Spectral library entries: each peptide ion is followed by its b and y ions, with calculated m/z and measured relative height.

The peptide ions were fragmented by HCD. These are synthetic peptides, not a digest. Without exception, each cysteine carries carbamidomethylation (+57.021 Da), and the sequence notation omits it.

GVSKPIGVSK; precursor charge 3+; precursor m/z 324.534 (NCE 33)
147.113 240 y1
157.097 230 b2
234.145 729 y2
244.129 70 b3
300.689 180 y6 2+
333.213 130 y3
364.737 20 y7 2+
372.224 60 b4
390.235 849 y4
408.253 30 y8 2+
469.277 30 b5
503.319 270 y5
582.361 80 b6
600.372 999 y6

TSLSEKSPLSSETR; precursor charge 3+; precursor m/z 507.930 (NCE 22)
175.119 10 y1
189.087 290 b2
246.624 10 y4 2+
276.167 50 y2
290.140 80 y5 2+
302.171 30 b3
367.190 10 b7 2+
389.203 30 b4
395.209 100 y7 2+
405.209 40 y3
415.716 160 b8 2+
438.725 20 y8 2+
472.258 80 b9 2+
492.241 130 y4
502.772 60 y9 2+
515.774 40 b10 2+
518.246 10 b5
567.293 100 y10 2+
579.273 480 y5
610.810 809 y11 2+
646.341 10 b6
667.352 999 y12 2+
692.357 40 y6
710.868 190 y13 2+
733.373 70 b7
789.410 50 y7
876.442 30 y8
943.509 30 b9

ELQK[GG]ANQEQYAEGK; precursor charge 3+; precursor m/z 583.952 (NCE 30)
147.113 250 y1
204.134 769 y2
333.177 380 y3
371.193 140 b3
399.709 100 b6 2+
404.214 629 y4
533.744 70 y9 2+
567.277 999 y5
673.820 70 b10 2+
684.367 70 b5
690.331 210 y11 2+
695.336 889 y6
802.371 50 b13 2+
824.378 789 y7
952.437 220 y8
1066.480 110 y9
1137.517 180 y10

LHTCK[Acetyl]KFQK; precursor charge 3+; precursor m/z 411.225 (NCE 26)
147.113 163 y1
251.150 453 b2
275.171 35 y2
352.198 46 b3
360.724 23 y5 2+
422.240 139 y3
440.739 105 y6 2+
479.252 58 b7 2+
491.263 999 y7 2+
512.229 23 b4
543.282 81 b8 2+
550.335 70 y4
559.792 674 y8 2+
682.334 58 b5
720.440 105 y5
880.471 46 y6
981.519 35 y7

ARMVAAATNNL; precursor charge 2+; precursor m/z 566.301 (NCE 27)
132.102 70 y1
246.145 280 y2
300.668 40 b6 2+
336.187 70 b7 2+
359.186 40 b3
360.188 90 y3
386.710 140 b8 2+
443.732 100 b9 2+
458.254 180 b4
461.235 100 y4
500.753 390 b10 2+
529.292 300 b5
600.329 589 b6
603.310 30 y6
671.366 999 b7
772.413 480 b8
773.415 190 y8
886.456 579 b9
1000.499 190 b10

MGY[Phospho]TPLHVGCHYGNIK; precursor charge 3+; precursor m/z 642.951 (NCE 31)
147.113 230 y1
189.069 90 b2
260.197 30 y2
431.261 40 y4
432.099 150 b3
440.675 160 b7 2+
524.256 110 y9 2+
533.147 40 b4
592.785 310 y10 2+
594.325 120 y5
649.327 40 y11 2+
697.854 480 y12 2+
731.383 40 y6
743.283 40 b6
748.377 260 y13 2+
834.328 130 b14 2+
869.892 140 y14 2+
880.342 50 b7
898.403 999 y15 2+
948.436 360 y8
1047.504 200 y9
1184.563 60 y10

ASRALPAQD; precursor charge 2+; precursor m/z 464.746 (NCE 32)
134.045 300 y1
159.076 210 b2
262.103 90 y2
298.679 500 b6 2+
334.198 130 b7 2+
386.215 90 b4
430.193 70 y4
499.299 999 b5
596.352 40 b6
667.389 829 b7
795.447 60 b8

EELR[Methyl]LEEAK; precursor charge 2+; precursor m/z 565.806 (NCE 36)
147.113 519 y1
218.150 579 y2
259.092 100 b2
347.193 70 y3
372.177 30 b3
436.764 150 y7 2+
476.235 30 y4
542.293 120 b4
589.319 30 y5
655.377 240 b5
759.436 30 y6
784.420 430 b6
872.520 70 y7
913.463 999 b7
984.500 330 b8

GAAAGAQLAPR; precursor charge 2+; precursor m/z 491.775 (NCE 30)
129.066 220 b2
200.103 669 b3
271.140 160 b4
272.172 270 y2
328.162 90 b5
343.209 340 y3
399.199 70 b6
456.293 300 y4
584.352 320 y5
640.341 50 b8
655.389 200 y6
712.410 999 y7
783.447 480 y8
854.484 150 y9

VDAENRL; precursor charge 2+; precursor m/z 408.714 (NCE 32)
215.103 220 b2
286.140 10 b3
288.203 20 y2
402.246 300 y3
531.289 170 y4
602.326 879 y5
717.353 999 y6

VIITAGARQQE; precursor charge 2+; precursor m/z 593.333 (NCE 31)
148.060 110 y1
213.160 929 b2
276.119 20 y2
326.244 140 b3
380.191 30 y7 2+
427.292 70 b4
430.715 40 y8 2+
487.257 90 y9 2+
498.329 30 b5
519.806 30 b10 2+
543.799 10 y10 2+
560.279 80 y4
631.316 90 y5
688.337 669 y6
759.374 579 y7
782.488 30 b8
860.422 999 y8
910.547 30 b9
973.506 739 y9
1086.590 30 y10

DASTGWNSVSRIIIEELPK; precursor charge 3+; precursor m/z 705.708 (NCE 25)
147.113 20 y1
187.071 340 b2
244.166 90 y2
274.103 170 b3
357.250 20 y3
375.151 50 b4
421.255 20 y7 2+
432.173 60 b5
486.292 20 y4
555.848 30 y9 2+
581.268 100 b11 2+
599.364 100 y10 2+
615.335 80 y5
618.252 40 b6
637.810 90 b12 2+
648.898 50 y11 2+
692.414 140 y12 2+
694.352 280 b13 2+
728.419 270 y6
732.295 20 b7
749.435 380 y13 2+
750.894 20 b14 2+
841.503 110 y7
842.475 390 y14 2+
870.986 999 y15 2+
879.936 10 b16 2+
921.510 569 y16 2+
954.587 10 y8
965.026 739 y17 2+
1274.612 10 b12

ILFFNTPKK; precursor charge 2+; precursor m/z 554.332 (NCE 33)
147.113 60 y1
227.175 250 b2
275.208 30 y2
372.261 310 y3
374.244 20 b3
441.248 40 y7 2+
473.308 80 y4
497.790 30 y8 2+
587.351 120 y5
734.420 300 y6
881.488 999 y7
994.572 250 y8